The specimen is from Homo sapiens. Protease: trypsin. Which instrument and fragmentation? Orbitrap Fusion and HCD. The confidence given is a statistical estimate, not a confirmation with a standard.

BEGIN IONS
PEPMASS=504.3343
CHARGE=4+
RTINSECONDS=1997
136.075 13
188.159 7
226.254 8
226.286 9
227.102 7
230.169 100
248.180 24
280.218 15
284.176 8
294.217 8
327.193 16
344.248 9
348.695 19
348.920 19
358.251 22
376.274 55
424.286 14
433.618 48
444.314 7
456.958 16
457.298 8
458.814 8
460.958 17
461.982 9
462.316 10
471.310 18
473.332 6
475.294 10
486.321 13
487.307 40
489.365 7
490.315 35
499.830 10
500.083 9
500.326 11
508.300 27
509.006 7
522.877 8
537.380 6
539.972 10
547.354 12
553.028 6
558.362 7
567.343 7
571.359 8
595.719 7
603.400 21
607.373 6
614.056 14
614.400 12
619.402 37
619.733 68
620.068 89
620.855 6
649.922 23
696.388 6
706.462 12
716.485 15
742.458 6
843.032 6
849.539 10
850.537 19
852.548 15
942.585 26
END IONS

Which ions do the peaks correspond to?
230.169: cleaved tag, 294.217: b1^2, 376.274: y1, 433.618: b5^3, 471.310: b6^3, 490.315: y2, 499.830: p-18^4, 500.083: p-17^4, 509.006: b7^3, 603.400: y3, 649.922: b5^2, 706.462: b6^2, 716.485: y4, 942.585: y6

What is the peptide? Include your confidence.
(tmt)-K(tmt)QK(tmt)PELLNK(tmt)
Probability: 0.99

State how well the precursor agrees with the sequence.
The error is -2.0 ppm relative to the theoretical m/z of 504.3353.

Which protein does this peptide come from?
FACT complex subunit SPT16 (SUPT16H, Q9Y5B9), residues 335 to 343.

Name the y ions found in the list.
y1, y2, y3, y4 and y6.